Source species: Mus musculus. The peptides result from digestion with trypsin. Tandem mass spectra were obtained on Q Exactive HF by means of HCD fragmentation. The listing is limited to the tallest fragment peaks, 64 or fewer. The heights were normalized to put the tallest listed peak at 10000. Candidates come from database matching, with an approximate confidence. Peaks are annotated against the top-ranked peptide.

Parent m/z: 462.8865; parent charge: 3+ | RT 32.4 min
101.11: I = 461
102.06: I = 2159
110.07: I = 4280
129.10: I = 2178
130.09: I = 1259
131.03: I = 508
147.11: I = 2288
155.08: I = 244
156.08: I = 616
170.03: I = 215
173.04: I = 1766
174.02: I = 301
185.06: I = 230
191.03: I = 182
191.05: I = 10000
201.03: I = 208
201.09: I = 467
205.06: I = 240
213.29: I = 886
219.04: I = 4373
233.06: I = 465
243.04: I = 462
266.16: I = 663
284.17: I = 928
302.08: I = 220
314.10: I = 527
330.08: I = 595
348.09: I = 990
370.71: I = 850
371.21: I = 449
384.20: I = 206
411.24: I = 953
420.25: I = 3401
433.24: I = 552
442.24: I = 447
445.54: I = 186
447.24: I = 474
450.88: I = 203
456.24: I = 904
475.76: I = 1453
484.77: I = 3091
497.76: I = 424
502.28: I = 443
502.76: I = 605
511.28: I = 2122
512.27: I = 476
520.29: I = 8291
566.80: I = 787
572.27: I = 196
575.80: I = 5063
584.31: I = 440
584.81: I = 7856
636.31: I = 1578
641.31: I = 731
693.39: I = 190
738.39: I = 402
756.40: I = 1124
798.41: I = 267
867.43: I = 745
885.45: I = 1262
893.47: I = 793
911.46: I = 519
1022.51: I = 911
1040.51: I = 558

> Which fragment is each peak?
  147.11 y1
  284.17 y2
  371.21 y3
  442.24 y4
  584.31 y6
  370.71 y7++
  420.25 y8++
  484.77 y9++
  520.29 y10++
  584.81 y11++
  636.31 y12++
  219.04 b2
  348.09 b3
  129.10 y1-H2O
  130.09 y1-NH3
  266.16 y2-H2O
  411.24 y8-H2O++
  475.76 y9-H2O++
  511.28 y10-H2O++
  575.80 y11-H2O++
  201.03 b2-H2O
  330.08 b3-H2O
  191.05 a2
  201.09 int(EA)
  205.06 int(CE-CO)
  233.06 int(CE)
  101.11 immonium K
  102.06 immonium E
  110.07 immonium H

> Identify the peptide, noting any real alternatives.
DCEAEVRAAASHK (confident)

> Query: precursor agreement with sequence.
With a calculated m/z of 462.8859, the error comes to +1.4 ppm.

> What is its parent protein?
Serine/threonine-protein phosphatase 2A 65 kDa regulatory subunit A alpha isoform (Ppp2r1a, Q76MZ3), residues 293 to 305.

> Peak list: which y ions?
y1, y2, y3, y4, y6, y7, y8, y9, y10, y11 and y12.